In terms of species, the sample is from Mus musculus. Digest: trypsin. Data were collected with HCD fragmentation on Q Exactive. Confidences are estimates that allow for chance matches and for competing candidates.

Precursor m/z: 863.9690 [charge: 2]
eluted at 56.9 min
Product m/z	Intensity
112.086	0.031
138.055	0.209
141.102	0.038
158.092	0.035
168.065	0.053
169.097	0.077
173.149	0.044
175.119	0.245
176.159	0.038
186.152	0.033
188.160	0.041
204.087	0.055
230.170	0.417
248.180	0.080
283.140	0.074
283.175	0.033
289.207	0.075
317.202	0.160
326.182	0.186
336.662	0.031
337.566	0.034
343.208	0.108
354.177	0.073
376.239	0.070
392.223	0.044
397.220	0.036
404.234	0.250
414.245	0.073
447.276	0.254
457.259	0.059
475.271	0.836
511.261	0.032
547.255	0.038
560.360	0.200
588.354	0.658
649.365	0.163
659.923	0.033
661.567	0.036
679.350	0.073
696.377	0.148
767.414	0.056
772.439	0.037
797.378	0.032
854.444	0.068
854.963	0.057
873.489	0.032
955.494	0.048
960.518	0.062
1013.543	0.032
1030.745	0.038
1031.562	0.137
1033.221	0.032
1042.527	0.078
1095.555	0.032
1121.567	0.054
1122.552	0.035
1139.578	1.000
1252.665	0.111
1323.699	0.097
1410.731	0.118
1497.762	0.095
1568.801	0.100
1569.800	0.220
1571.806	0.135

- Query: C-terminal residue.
  Residue: arginine (R).

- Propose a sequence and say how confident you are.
  #1 [TMT6plex]-SSALPSTSAPANAPAR | confident

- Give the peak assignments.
  1139.58 (y12), 475.27 (b3), 588.35 (b4), 230.17 (tag ion), 447.28 (a3), 404.23 (b2), 175.12 (y1), 560.36 (a4), 326.18 (y3-NH3), 317.20 (b1), 696.38 (y7), 1031.56 (b9), 1410.73 (y15), 1252.67 (y13), 343.21 (y3), 1323.70 (y14), 1042.53 (y11), 169.10 (internal-AP), 289.21 (a1), 283.14 (internal-PAN), 354.18 (internal-APAN), 414.25 (y4), 679.35 (y7-NH3), 376.24 (a2), 854.44 (y9), 960.52 (b8), 457.26 (b3-H2O), 854.96 (precursor-H2O++), 767.41 (y8), 1121.57 (y12-H2O), 955.49 (y10), 141.10 (internal-AP-CO), 772.44 (b6), 397.22 (y4-NH3), 1122.55 (y12-NH3), 158.09 (y1-NH3), 511.26 (y5-NH3), 1013.54 (b9-H2O), 873.49 (b7), 112.09 (immonium R-NH3)

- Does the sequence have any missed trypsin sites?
  Count: 0.

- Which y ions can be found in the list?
  y1, y3, y4, y7, y8, y9, y10, y11, y12, y13, y14 and y15.

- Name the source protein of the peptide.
  Homeobox protein cut-like 1 (Cux1, P53564), residues 1449 to 1464.